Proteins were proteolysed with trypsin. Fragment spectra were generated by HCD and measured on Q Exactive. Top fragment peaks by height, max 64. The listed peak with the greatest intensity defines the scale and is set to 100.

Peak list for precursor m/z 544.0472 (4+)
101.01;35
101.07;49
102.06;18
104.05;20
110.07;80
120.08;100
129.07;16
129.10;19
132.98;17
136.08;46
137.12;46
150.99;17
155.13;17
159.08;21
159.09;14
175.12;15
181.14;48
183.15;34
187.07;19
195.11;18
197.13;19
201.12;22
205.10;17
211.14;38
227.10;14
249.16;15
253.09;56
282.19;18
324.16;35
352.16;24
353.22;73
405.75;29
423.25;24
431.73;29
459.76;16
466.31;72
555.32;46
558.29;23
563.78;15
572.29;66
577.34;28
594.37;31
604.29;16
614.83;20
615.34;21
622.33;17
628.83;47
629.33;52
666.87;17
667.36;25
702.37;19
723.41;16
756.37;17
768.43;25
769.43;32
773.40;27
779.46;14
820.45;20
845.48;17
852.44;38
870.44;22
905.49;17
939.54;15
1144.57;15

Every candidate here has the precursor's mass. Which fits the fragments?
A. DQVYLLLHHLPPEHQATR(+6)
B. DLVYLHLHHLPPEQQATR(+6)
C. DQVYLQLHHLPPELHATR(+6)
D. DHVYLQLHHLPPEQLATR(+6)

DHVYLQLHHLPPEQLATR(+6), listed as D.

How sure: near certain, 99%
Peak assignments: y1 at 181.14 | y2 at 282.19 | y3 at 353.22 | y4 at 466.31 | y5 at 594.37 | y6 at 723.41 | y7 at 820.45 | b2 at 253.09 | b3 at 352.16 | b6 at 756.37 | b9^2 at 572.29 | b10^2 at 628.83 | y5-NH3 at 577.34 | b7-NH3 at 852.44 | b9-NH3^2 at 563.78 | int(PPE) at 324.16 | Imm-Q at 101.07 | Imm-E at 102.06 | Imm-H at 110.07 | Imm-Y at 136.08 | b10^2 M+1 at 629.33